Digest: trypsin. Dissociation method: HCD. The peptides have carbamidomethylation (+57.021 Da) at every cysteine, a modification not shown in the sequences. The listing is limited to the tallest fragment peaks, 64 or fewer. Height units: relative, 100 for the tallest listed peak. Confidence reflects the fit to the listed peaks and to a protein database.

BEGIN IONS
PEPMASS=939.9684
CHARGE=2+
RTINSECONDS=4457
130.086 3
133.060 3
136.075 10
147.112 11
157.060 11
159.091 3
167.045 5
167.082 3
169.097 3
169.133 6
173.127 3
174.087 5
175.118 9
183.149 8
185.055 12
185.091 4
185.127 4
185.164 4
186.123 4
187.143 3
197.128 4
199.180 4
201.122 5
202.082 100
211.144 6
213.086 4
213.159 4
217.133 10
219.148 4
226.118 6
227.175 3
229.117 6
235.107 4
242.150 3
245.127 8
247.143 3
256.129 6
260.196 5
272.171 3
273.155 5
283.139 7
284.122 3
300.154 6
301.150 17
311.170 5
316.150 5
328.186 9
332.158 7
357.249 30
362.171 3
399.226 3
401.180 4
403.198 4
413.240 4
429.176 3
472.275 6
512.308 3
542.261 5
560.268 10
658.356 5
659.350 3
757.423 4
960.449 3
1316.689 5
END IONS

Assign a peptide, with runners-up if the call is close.
SNVFDPFSLDVWDPLK
Assignment confidence: very strong, 99%

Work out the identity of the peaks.
130.086 y1-NH3 | 147.112 y1 | 159.091 imm. W | 173.127 internal SL-CO | 174.087 a2 | 183.149 internal PL-CO | 185.055 b2-NH3 | 185.091 internal DP-CO | 201.122 internal SL | 202.082 b2 | 211.144 internal PL | 213.086 internal DP | 217.133 internal PF-CO | 219.148 internal VF-CO | 229.117 internal LD | 235.107 internal FS | 245.127 internal PF | 247.143 internal VF | 260.196 y2 | 273.155 a3 | 283.139 b3-H2O | 284.122 b3-NH3 | 301.150 b3 | 316.150 internal SLD | 328.186 internal LDV | 332.158 internal PFS | 357.249 y3 | 362.171 internal VFD | 401.180 internal DVW | 472.275 y4 | 560.268 internal PFSLD | 658.356 y5 | 757.423 y6 | 1316.689 y11

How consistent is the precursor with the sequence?
Error +1.2 ppm vs. calculated m/z 939.9673.

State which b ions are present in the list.
b2 and b3.

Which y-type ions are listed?
y1, y2, y3, y4, y5, y6 and y11.